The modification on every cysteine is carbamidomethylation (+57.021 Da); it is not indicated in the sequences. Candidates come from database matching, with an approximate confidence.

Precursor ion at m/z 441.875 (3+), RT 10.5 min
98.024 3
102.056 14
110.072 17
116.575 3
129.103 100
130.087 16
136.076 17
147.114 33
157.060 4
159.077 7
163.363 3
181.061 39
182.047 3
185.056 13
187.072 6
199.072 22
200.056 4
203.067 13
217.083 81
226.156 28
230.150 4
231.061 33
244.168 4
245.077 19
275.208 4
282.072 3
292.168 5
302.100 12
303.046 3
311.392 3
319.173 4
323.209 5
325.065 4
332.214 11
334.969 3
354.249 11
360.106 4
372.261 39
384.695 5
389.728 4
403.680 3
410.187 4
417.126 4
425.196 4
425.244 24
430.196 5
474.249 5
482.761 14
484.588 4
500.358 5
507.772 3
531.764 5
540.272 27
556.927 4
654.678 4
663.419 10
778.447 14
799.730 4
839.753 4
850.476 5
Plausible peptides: {"DEDDADYKPKK": "very high, 99%"}
Calculated mass: 1322.5990 Da; Intensity explained: 75%; Bonds covered: 9 of 10; Order not fixed by the main ion series: D1-E2
Interpreted peaks: 129.10: y1-H2O, 217.08: a2, 372.26: y3, 147.11: y1, 231.06: DD internal, 226.16: KP internal, 540.27: y9 2+, 425.24: y7 2+, 245.08: b2, 136.08: Y immonium, 130.09: y1-NH3, 102.06: E immonium, 482.76: y8 2+, 778.45: y6, 203.07: DD-CO internal, 302.10: DDA internal, 354.25: y3-H2O, 332.21: y5 2+, 663.42: y5, 159.08: DA-CO internal, 187.07: DA internal, 292.17: YK internal, 500.36: y4, 531.76: y9-NH3 2+, 474.25: y8-NH3 2+, 417.13: DDAD internal, 275.21: y2, 389.73: y6 2+, 360.11: b3

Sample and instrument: In terms of species, the sample is from Homo sapiens. Conditions of this sample: treatment: SP1 motif DNA; method: label-free; reduction/alkylation: DTT and iodoacetamide. Protein digestion was performed with trypsin. Peptide fragmentation: HCD.